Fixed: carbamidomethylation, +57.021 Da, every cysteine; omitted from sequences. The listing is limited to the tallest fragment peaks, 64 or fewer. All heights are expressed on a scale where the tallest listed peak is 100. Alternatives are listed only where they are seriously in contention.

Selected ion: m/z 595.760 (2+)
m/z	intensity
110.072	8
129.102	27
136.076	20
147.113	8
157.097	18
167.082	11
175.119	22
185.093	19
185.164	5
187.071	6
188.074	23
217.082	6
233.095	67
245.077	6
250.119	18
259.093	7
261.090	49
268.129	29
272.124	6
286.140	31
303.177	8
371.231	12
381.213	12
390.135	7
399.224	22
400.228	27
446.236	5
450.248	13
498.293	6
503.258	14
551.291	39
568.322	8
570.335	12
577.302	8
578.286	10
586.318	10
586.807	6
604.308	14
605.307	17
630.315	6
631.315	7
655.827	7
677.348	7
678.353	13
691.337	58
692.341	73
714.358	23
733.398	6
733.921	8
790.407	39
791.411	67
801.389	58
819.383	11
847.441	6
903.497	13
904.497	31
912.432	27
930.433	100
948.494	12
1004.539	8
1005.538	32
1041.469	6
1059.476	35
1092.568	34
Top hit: MEESYTFQR
Reliability: near certain
Alternatives: nothing close
Modifications: none
Elemental formula: C51H75N13O18S
Calculated mass: 1189.5074 Da
Share of listed intensity explained: 34%
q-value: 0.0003
Source protein: Protein mono-ADP-ribosyltransferase PARP9 (Parp9, Q8CAS9)
Species: Mus musculus
Neutral mass: 1189.505 Da
Residues the ladder does not order: none
Peaks accounted for: y7 (930.433), a2 (233.095), y6 (801.389), b2 (261.090), y4 (551.291), y8 (1059.476), y5 (714.358), y1 (175.119), Y immonium (136.076), y3 (450.248), y2 (303.177), b3 (390.135), y8-H2O (1041.469)

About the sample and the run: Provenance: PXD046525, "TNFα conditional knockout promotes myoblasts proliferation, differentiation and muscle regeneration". organism=Mus musculus. Nuclear/cytoplasmic protein kit extraction, sonication, acetone precipitation, trypsin digestion, DTT/IAA; nanoLC (EASY-nLC 1200, 25 cm C18, 90 min gradient) on Orbitrap Exploris 480 with FAIMS (-45/-65 V), DDA top-25 HCD. Proteins were cut into peptides with trypsin. Peptides were fragmented with HCD and the spectra were recorded on Orbitrap Exploris 480.